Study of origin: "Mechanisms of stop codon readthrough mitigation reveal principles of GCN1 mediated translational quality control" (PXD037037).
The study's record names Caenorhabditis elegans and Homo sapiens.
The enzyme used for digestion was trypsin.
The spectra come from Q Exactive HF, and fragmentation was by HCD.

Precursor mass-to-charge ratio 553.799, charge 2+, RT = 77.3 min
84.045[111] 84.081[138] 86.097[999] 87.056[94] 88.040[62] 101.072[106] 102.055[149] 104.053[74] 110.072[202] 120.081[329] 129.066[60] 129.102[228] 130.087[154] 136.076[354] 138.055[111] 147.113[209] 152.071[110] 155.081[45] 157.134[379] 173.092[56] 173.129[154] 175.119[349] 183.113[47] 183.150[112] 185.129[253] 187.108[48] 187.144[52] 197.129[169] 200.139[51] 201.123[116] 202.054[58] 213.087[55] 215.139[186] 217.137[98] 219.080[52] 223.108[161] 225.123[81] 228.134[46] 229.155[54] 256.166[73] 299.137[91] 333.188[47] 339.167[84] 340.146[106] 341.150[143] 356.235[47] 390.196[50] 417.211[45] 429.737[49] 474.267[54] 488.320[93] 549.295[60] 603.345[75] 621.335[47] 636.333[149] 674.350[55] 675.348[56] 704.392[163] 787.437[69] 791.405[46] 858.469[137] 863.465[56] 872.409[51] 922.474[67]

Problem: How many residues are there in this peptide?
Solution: Length: 10 residues.

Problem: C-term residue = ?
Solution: It is arginine (R).

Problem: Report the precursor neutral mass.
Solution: 1105.583 Da = 2 × (m/z − 1.00728).

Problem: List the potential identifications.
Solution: ALAM(ox)TDSLLR (prob. 0.99)

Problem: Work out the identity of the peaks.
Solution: 86.097 -> imm. L/I | 88.040 -> imm. D | 104.053 -> imm. M | 157.134 -> a2 | 175.119 -> y1 | 185.129 -> b2 | 256.166 -> b3 | 417.211 -> y7-H2O²⁺ | 488.320 -> y4 | 603.345 -> y5 | 704.392 -> y6 | 858.469 -> y8-CH4SO | 922.474 -> y8

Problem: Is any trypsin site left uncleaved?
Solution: Zero missed sites.

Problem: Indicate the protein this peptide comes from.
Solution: RRM domain-containing protein (pabp-2, Q93233, Caenorhabditis elegans), residues 135 to 144.

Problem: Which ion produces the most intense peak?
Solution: m/z 86.097, ion imm. L/I, the immonium ion of leucine or isoleucine.

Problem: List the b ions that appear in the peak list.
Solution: b2 and b3.